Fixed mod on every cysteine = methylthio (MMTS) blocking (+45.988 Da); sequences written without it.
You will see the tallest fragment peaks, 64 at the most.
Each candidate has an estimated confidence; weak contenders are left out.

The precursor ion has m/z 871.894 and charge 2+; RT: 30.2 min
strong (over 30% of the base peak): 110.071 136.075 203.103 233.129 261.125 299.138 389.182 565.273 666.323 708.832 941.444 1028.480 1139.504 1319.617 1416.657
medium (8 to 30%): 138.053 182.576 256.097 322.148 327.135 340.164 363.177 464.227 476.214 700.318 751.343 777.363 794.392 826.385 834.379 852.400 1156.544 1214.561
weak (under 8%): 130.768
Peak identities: y2 +PS at 203.10; y3 +H at 340.16; y5 +PQ at 565.27; y6 +T at 666.32; y7 +Q at 794.39; y8 +F at 941.44; y9 +S at 1028.48; y10 +Q at 1156.54; y11 +Y at 1319.62; y12 +P at 1416.66; y12 2+ at 708.83; b2 +YY at 327.14; y3-H2O at 322.15; y7-NH3 at 777.36; y7-NH3 2+ at 389.18; y10-NH3 at 1139.50; y12-NH3 2+ at 700.32; a2 at 299.14; internal YP-CO at 233.13; internal YP at 261.13; internal PQH at 363.18; internal TPQH at 464.23; internal PYQS at 476.21; internal PYQSFQ at 751.34; Imm-H at 110.07; Imm-Y at 136.08
Sequences that fit:
1. YYPYQSFQTPQHPS 0.99
Modifications: none
Chemical formula: C82H107N19O24
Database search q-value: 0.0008
Protein: Galectin-3-binding protein (LGALS3BP, Q08380)
Position in protein: 455-468
Taxon: Homo sapiens
Precursor neutral mass: 1741.773 Da
Cleavage: one end was not made by the enzyme
Order not fixed by the main ion series: P10-Q11, P13-S14

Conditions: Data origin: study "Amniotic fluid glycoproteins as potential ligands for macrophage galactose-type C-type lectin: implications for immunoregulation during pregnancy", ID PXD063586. Species: Homo sapiens. The study tests whether human amniotic fluid glycoproteins bind the macrophage galactose-type C-type lectin (MGL, CLEC10A), a possible immunoregulatory route during pregnancy. Amniotic fluid proteins were isolated by MGL pull-down and by the GalNAc-binding lectins WFL and VVL, and identified by LC-MS/MS. MGL-isolated proteins were also separated by gel into fractions. Conditions of this sample: material: amniotic fluid. For digestion, trypsin was used. The instrument in this experiment was Orbitrap Exploris 480.